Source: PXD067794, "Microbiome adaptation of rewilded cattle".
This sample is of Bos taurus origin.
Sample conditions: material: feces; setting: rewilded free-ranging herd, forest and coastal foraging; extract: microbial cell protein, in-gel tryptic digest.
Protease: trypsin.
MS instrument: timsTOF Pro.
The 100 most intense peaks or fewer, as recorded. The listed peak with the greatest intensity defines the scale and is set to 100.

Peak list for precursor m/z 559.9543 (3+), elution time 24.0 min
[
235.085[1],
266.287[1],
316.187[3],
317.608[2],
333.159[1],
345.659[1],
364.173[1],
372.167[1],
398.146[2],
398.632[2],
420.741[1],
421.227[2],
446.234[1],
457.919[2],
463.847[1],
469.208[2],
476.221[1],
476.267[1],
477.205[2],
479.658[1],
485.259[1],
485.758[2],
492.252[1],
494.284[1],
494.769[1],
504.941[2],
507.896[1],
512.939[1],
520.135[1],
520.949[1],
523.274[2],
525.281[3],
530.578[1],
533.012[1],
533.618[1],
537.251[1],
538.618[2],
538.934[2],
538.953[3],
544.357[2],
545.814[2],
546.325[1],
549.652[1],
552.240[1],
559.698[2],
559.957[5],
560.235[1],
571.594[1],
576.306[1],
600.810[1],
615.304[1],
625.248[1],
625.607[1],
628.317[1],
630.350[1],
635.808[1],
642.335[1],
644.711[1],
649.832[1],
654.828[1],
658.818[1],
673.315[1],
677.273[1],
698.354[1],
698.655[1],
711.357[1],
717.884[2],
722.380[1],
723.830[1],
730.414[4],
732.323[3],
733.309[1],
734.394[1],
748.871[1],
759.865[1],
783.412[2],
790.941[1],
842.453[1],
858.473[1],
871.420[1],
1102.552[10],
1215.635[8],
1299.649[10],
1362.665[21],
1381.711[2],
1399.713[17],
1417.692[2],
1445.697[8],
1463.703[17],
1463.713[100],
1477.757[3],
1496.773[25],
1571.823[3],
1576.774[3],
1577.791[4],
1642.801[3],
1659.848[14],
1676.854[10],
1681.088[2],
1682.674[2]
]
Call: TITM[+15.9949]LDEQGEQLKR
Conf.: very high, 99%
Could also be: none found
PTMs: oxidation on M4 | Monoisotopic mass: 1676.8403 Da | Intensity explained: 51% | Backbone bonds with an ion: 7 of 13 | Protein: Synaptosomal-associated protein (SNAP23, A0ABZ3NNG4) | Position in protein: 41-54 | Organism: Bos taurus | Measured neutral mass: 1676.841 Da | Stretches of unproven order: T1-I2, D6-E7, G9-E10, Q11-R14
Fragment assignments:
ion	m/z
y12	1463.713
y11	1362.665
y12-CH4SO	1399.713
y9	1102.552
y10	1215.635
y12-H2O	1445.697
parent+++	559.957
y6	730.414
b3	316.187
parent-CH4SO+++ isotope	538.953
y4	544.357
int(TM[+15.9949]LD)	477.205
y7-NH3++	421.227
y8-NH3++	485.758
parent-CH4SO+++	538.618
y8-H2O++	485.259
b6-H2O	673.315
y7	858.473
y7-H2O++	420.741
b5	576.306